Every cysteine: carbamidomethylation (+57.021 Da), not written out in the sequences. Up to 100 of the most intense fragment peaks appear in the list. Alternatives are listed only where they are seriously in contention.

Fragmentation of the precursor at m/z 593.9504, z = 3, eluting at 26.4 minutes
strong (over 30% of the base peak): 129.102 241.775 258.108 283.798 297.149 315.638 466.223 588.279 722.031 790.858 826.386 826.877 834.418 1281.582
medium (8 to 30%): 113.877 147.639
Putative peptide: KADALSMDNCKELER
Certainty: 60%
Observed mass: 1778.829 Da
Assigned peaks:
- 790.858: y13^2
- 826.386: y14^2
- 258.108: ADA internal
- 588.279: precursor-17^3
- 834.418: y6
- 466.223: y7-17^2

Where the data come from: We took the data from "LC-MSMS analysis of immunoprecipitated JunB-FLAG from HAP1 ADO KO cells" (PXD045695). In terms of species, the sample is from Homo sapiens. Sample details: strain: HAP1; material: cells; genotype: ADO knockout, transfected with JUNB-FLAG plasmid; health: chronic myelogenous leukemia derived cell line; treatment: non-targeting control siRNA; dose: 25 nM siRNA; medium: IMDM; extract: JUNB-FLAG immunoprecipitation (Flag-Trap), Arg-C digest. MS2 spectra: HCD, acquired on Orbitrap Eclipse.